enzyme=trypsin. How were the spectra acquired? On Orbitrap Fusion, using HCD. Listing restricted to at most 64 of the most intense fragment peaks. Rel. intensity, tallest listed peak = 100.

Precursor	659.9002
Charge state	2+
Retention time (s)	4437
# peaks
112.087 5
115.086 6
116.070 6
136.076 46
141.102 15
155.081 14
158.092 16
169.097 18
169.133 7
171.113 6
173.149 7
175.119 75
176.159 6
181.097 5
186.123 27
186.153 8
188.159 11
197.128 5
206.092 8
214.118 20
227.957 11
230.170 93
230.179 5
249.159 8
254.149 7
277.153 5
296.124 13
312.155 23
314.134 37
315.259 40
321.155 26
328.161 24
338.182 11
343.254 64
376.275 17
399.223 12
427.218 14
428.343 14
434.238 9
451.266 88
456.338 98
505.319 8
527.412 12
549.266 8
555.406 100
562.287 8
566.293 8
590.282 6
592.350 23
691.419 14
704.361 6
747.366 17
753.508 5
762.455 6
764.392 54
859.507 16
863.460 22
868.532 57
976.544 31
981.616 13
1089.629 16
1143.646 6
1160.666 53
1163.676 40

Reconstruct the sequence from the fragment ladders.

The precursor ion (m/z 659.9002, charge 2+) has a neutral mass of 1317.786 Da.

y series from the C-terminal end, starting value H2O + H+ (19.018):
y1 175.119: +156.101 = R
y2 338.182: +163.063 = Y
y3 451.266: +113.084 = L/I
y4 566.293: +115.027 = D
y6 764.392: +198.099 = possibly P + T
y7 863.460: +99.068 = V
y8 976.544: +113.084 = L/I
Delta (MH+ - last y): 342.25 = L/I with the terminal +229.16

b ladder, read from the N-terminal end, beginning with a proton (1.007):
b1 343.254: +342.247 = L/I with the terminal +229.16
b2 456.338: +113.084 = L/I
b3 555.406: +99.068 = V
b5 753.508: +198.102 = possibly P + T
b6 868.532: +115.024 = D
b7 981.616: +113.084 = L/I
MH+ - H2O - last b ion: 319.17 = possibly R + Y

Putting the steps together: [TMT6plex]-LLV{198.102}DLYR. This is not a full sequence. L is written for L/I.

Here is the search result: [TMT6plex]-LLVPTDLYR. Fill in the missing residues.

PT accounts for the 198.102 gap (calc. 198.100).
The peptide's calculated mass is 1317.786 Da.

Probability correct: 99%
Ion assignments: y1 at 175.119, y2 at 338.182, y3 at 451.266, y4 at 566.293, y6 at 764.392, y7 at 863.460, y8 at 976.544, b1 at 343.254, b2 at 456.338, b3 at 555.406, b5 at 753.508, b6 at 868.532, b7 at 981.616, y1-NH3 at 158.092, y2-NH3 at 321.155, y3-NH3 at 434.238, y4-NH3 at 549.266, y6-NH3 at 747.366, a1 at 315.259, a2 at 428.343, a3 at 527.412, int. VP-CO at 169.133, int. VP at 197.128, int. LY-CO at 249.159, int. LY at 277.153, int. PTD-H2O at 296.124, int. PTD at 314.134, int. PTDL at 427.218, int. PTDLY at 590.282, immonium R-NH3 at 112.087, immonium Y at 136.076, intact tag at 230.170